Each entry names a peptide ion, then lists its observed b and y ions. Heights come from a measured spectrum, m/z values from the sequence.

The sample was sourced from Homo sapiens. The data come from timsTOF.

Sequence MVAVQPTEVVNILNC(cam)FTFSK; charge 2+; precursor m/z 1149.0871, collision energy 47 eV
629.329[100%] = y5;
302.153[82%] = b3;
529.280[75%] = b5;
401.222[71%] = b4;
482.261[67%] = y4;
626.333[61%] = b6;
955.492[57%] = b9;
903.403[55%] = y7;
856.423[46%] = b8;
1054.560[35%] = b10;
789.360[34%] = y6;
1243.614[33%] = y10;
1016.487[30%] = y8;
1168.603[29%] = b11

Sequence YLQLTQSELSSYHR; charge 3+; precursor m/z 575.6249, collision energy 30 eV
978.464[100%] = y8;
604.289[70%] = y10^2+;
518.297[55%] = b4;
553.765[46%] = y9^2+;
649.305[45%] = y5;
724.860[45%] = y12^2+;
660.831[45%] = y11^2+;
1106.522[43%] = y9;
489.736[42%] = y8^2+;
762.389[40%] = y6;
562.273[39%] = y4;
277.155[38%] = b2;
891.432[38%] = y7;
781.402[30%] = y13^2+;
475.241[29%] = y3;
405.213[27%] = b3;
747.404[26%] = b6;
619.345[23%] = b5;
834.436[19%] = b7;
963.478[19%] = b8;
1320.654[12%] = y11;
1207.570[11%] = y10

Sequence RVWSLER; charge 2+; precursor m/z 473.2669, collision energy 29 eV
771.415[100%] = b6;
690.357[99%] = y5;
789.425[69%] = y6;
504.278[60%] = y4;
417.246[59%] = y3;
304.162[54%] = y2;
442.256[53%] = b3;
529.288[39%] = b4;
642.372[30%] = b5

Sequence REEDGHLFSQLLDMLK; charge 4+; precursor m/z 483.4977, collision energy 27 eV
419.196[100%] = b7^2+;
506.264[73%] = y4;
619.348[62%] = y5;
587.242[56%] = b5;
536.246[36%] = b9^2+;
492.730[33%] = b8^2+;
391.237[20%] = y3;
724.301[19%] = b6;
732.432[17%] = y6

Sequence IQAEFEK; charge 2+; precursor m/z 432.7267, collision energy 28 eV
423.224[100%] = y3;
623.304[84%] = y5;
242.150[38%] = b2;
313.187[33%] = b3;
751.362[33%] = y6;
552.266[29%] = y4;
276.155[22%] = y2;
718.341[16%] = b6;
589.298[10%] = b5

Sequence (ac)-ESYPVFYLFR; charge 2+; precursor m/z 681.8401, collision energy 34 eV
941.524[100%] = y7;
435.271[36%] = y3;
259.092[27%] = b2;
745.403[21%] = y5;
765.345[16%] = b6;
422.156[14%] = b3;
1104.588[11%] = y8;
598.335[11%] = y4;
618.277[10%] = b5;
1191.620[10%] = y9;
844.472[7%] = y6

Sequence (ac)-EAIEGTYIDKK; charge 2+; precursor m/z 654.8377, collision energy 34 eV
1066.578[100%] = y9;
356.182[84%] = b3;
824.451[64%] = y7;
275.208[58%] = y2;
953.494[51%] = y8;
243.098[50%] = b2;
390.235[42%] = y3;
767.430[42%] = y6;
666.382[36%] = y5;
1137.615[25%] = y10;
643.293[25%] = b6;
485.224[22%] = b4;
542.246[16%] = b5

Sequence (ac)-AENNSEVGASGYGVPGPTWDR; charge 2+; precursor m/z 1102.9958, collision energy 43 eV
290.146[100%] = y2;
786.326[79%] = b7;
828.400[69%] = y7;
687.258[66%] = b6;
674.326[58%] = y5;
1147.553[54%] = y10;
1377.592[52%] = b14;
914.385[50%] = b9;
1058.438[50%] = b11;
476.225[45%] = y3;
558.215[44%] = b5;
1221.502[44%] = b12;
1419.665[41%] = y14;
1001.417[40%] = b10;
1291.607[30%] = y12;
731.347[30%] = y6;
984.490[29%] = y9;
1204.575[26%] = y11;
843.348[24%] = b8;
1518.734[23%] = y15;
1278.523[20%] = b13

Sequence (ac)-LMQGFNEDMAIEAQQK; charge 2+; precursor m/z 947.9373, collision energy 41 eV
415.201[100%] = b3;
474.267[90%] = y4;
403.230[72%] = y3;
603.310[67%] = y5;
716.394[52%] = y6;
1162.541[52%] = y10;
472.222[49%] = b4;
1608.732[45%] = y14;
275.171[41%] = y2;
862.376[41%] = b7;
1033.498[39%] = y9;
733.334[36%] = b6;
287.142[35%] = b2;
1276.584[35%] = y11;
1108.444[34%] = b9;
1480.674[33%] = y13;
787.431[32%] = y7;
918.471[28%] = y8;
1292.565[28%] = b11;
1620.703[27%] = b14;
977.403[23%] = b8;
1421.608[21%] = b12;
1423.652[21%] = y12;
1179.481[19%] = b10;
619.291[18%] = b5

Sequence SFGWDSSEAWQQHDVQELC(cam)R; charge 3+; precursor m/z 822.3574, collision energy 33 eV
749.846[100%] = y11^2+;
656.807[93%] = y10^2+;
1115.982[91%] = y18^2+;
292.129[78%] = b3;
1087.471[67%] = y17^2+;
936.918[62%] = y15^2+;
593.235[61%] = b5;
680.267[52%] = b6;
967.379[50%] = b9;
592.777[48%] = y9^2+;
994.432[46%] = y16^2+;
448.234[42%] = y3;
849.886[41%] = y13^2+;
335.150[39%] = y2;
767.299[39%] = b7;
893.402[38%] = y14^2+;
1056.489[37%] = y8;
478.208[32%] = b4;
785.365[32%] = y12^2+;
705.335[20%] = y5

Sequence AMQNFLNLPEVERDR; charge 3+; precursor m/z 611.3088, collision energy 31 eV
620.836[100%] = y10^2+;
815.421[84%] = y13^2+;
751.392[63%] = y12^2+;
402.204[41%] = y6^2+;
694.370[38%] = y11^2+;
450.730[35%] = y7^2+;
705.339[30%] = b6;
331.143[28%] = b3;
564.294[26%] = y9^2+;
592.255[25%] = b5;
819.382[25%] = b7;
445.186[23%] = b4;
575.290[22%] = y4;
446.247[22%] = y3;
900.453[21%] = y7;
674.358[17%] = y5;
880.941[16%] = y14^2+;
803.401[16%] = y6;
507.272[13%] = y8^2+;
1127.580[12%] = y9

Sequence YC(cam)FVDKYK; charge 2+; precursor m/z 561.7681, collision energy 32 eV
959.466[100%] = y7;
799.435[78%] = y6;
652.366[76%] = y5;
553.298[66%] = y4;
438.271[65%] = y3;
324.101[62%] = b2;
976.423[60%] = b7

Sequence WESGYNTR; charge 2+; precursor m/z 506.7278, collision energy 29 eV
697.326[100%] = y6;
826.369[55%] = y7;
610.294[42%] = y5;
390.210[17%] = y3;
553.273[16%] = y4;
276.167[11%] = y2;
316.129[11%] = b2;
460.183[9%] = b4;
838.337[8%] = b7;
737.289[6%] = b6